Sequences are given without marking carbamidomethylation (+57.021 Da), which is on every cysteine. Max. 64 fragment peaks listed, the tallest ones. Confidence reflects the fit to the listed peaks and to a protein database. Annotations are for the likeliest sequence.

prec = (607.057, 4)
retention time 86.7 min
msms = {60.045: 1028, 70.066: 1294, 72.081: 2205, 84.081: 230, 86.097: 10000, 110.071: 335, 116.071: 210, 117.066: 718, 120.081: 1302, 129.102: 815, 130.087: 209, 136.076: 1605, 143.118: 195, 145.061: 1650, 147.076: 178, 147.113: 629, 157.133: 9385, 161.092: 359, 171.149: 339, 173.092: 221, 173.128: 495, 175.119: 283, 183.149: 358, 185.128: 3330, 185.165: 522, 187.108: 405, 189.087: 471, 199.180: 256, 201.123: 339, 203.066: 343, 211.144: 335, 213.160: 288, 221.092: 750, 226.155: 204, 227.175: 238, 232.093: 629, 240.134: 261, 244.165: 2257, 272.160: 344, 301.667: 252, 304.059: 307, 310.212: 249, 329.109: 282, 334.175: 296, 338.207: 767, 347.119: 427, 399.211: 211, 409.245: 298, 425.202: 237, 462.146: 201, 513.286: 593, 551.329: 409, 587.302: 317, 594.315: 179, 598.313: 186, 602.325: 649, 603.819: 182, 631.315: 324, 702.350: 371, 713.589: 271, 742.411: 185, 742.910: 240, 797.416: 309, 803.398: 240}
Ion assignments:
147.113 y1+
425.202 y3+
797.416 y6+
399.211 y6++
185.128 b2+
272.160 b3+
129.102 y1-H2O+
130.087 y1-NH3+
594.315 y10-H2O++
157.133 a2+
244.165 a3+
117.066 internal-SG-CO
145.061 internal-SG
173.092 internal-TA
173.128 internal-IS-CO
199.180 internal-LI-CO
201.123 internal-IS
203.066 internal-SD
227.175 internal-LI
232.093 internal-SGS
347.119 internal-SGSD
60.045 imm(S)
70.066 imm(P)
72.081 imm(V)
84.081 imm(K-NH3)
86.097 imm(L/I)
110.071 imm(H)
120.081 imm(F)
136.076 imm(Y)
Peptide call: AISGSDDNSLIFHTAVPFKYDK
Assignment confidence: low, 60%
Other possibilities: -
Observed mass: 2424.199 Da

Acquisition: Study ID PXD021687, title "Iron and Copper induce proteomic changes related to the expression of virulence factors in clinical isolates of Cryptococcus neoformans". Material from Cryptococcus neoformans VNI was analysed. The sample: strain: clinical isolate 2807 (VNI); material: cytoplasmic protein extract of yeast cells; medium: minimal medium. Proteolytic enzyme: trypsin. Instrument of acquisition: Q Exactive HF.